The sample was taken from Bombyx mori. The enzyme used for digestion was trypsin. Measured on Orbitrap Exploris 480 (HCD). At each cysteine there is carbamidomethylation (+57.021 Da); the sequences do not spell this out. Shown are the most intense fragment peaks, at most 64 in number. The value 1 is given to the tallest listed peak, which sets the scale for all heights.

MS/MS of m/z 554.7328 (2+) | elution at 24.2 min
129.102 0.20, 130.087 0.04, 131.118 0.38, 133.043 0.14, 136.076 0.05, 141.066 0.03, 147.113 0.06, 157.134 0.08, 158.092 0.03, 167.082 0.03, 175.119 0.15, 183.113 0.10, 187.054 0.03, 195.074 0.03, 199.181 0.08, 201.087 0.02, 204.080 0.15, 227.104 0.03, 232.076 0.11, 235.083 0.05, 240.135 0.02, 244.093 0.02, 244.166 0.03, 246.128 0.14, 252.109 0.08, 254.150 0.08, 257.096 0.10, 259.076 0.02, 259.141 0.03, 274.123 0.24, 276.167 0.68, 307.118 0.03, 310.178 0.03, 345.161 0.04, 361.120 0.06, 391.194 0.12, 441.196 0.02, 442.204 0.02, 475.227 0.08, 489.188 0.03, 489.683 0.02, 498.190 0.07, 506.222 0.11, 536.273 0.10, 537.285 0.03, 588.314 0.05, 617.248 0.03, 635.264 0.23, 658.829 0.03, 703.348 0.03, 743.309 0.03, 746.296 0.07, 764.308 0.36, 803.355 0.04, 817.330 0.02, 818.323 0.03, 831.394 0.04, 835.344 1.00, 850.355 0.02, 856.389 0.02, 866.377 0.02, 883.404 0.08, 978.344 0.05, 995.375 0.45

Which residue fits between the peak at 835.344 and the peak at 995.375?
The peaks are 160.031 apart, matching cysteine (C) with carbamidomethylation with residue mass 160.031.

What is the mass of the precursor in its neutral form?
1107.451 Da; that is (m/z − 1.00728) times 2.

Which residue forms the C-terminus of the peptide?
R (arginine).

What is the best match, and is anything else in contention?
ICAEEDDTR
Posterior probability: 99%

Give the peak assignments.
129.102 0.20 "unknown", 130.087 0.04 "unknown", 131.118 0.38 "unknown", 133.043 0.14 "imm(C(cam))", 136.076 0.05 "unknown", 141.066 0.03 "unknown", 147.113 0.06 "unknown", 157.134 0.08 "unknown", 158.092 0.03 "y(1)-NH3", 167.082 0.03 "unknown", 175.119 0.15 "y(1)", 183.113 0.10 "unknown", 187.054 0.03 "unknown", 195.074 0.03 "unknown", 199.181 0.08 "unknown", 201.087 0.02 "int AE", 204.080 0.15 "int CA-CO", 227.104 0.03 "unknown", 232.076 0.11 "int CA", 235.083 0.05 "unknown", 240.135 0.02 "unknown", 244.093 0.02 "unknown", 244.166 0.03 "unknown", 246.128 0.14 "a(2)", 252.109 0.08 "unknown", 254.150 0.08 "unknown", 257.096 0.10 "unknown", 259.076 0.02 "unknown", 259.141 0.03 "y(2)-NH3", 274.123 0.24 "b(2)", 276.167 0.68 "y(2)", 307.118 0.03 "unknown", 310.178 0.03 "unknown", 345.161 0.04 "b(3)", 361.120 0.06 "int CAE", 391.194 0.12 "y(3)", 441.196 0.02 "unknown", 442.204 0.02 "unknown", 475.227 0.08 "unknown", 489.188 0.03 "unknown", 489.683 0.02 "y(8)-NH3^2", 498.190 0.07 "y(8)^2", 506.222 0.11 "y(4)", 536.273 0.10 "unknown", 537.285 0.03 "unknown", 588.314 0.05 "unknown", 617.248 0.03 "y(5)-H2O", 635.264 0.23 "y(5)", 658.829 0.03 "unknown", 703.348 0.03 "unknown", 743.309 0.03 "unknown", 746.296 0.07 "y(6)-H2O", 764.308 0.36 "y(6)", 803.355 0.04 "unknown", 817.330 0.02 "y(7)-H2O", 818.323 0.03 "y(7)-NH3", 831.394 0.04 "unknown", 835.344 1.00 "y(7)", 850.355 0.02 "unknown", 856.389 0.02 "unknown", 866.377 0.02 "unknown", 883.404 0.08 "unknown", 978.344 0.05 "y(8)-NH3", 995.375 0.45 "y(8)"